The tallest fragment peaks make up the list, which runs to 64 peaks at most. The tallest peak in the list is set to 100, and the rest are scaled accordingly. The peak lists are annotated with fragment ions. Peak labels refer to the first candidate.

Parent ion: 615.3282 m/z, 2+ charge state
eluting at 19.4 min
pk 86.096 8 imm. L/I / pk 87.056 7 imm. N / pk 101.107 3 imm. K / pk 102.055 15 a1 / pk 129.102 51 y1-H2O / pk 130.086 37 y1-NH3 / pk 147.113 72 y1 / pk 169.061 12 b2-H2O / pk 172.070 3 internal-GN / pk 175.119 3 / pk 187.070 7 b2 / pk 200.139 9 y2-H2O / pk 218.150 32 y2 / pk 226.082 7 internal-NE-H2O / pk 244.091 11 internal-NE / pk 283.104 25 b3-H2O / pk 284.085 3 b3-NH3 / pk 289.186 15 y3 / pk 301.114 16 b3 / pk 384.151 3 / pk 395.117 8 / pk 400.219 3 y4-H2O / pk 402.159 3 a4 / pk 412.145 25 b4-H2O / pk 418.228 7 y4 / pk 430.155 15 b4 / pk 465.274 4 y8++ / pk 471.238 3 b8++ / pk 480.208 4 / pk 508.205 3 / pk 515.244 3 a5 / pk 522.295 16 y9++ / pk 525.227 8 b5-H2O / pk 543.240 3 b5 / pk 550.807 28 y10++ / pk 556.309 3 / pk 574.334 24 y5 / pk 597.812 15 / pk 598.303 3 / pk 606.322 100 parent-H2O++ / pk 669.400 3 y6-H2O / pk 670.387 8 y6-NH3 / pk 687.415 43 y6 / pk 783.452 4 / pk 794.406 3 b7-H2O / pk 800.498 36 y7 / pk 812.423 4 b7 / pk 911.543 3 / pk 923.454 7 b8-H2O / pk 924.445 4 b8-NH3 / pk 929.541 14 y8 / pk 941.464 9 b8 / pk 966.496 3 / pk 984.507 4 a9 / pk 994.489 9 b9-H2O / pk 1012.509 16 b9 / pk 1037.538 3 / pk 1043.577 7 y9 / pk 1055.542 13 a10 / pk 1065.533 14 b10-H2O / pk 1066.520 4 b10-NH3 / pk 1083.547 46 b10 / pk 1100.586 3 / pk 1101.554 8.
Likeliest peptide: EGNEIIREAAK
Certainty: 99%
Modified residues: none
Molecular formula: C51H88N16O19
Calculated mass: 1228.6412 Da
Precursor mass error: +0.6 ppm
Intensity explained: 93%
Bonds covered: 10 of 10
Stretches of unproven order: none

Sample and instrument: Enzyme: trypsin. Mass spectrometer: Q Exactive HF.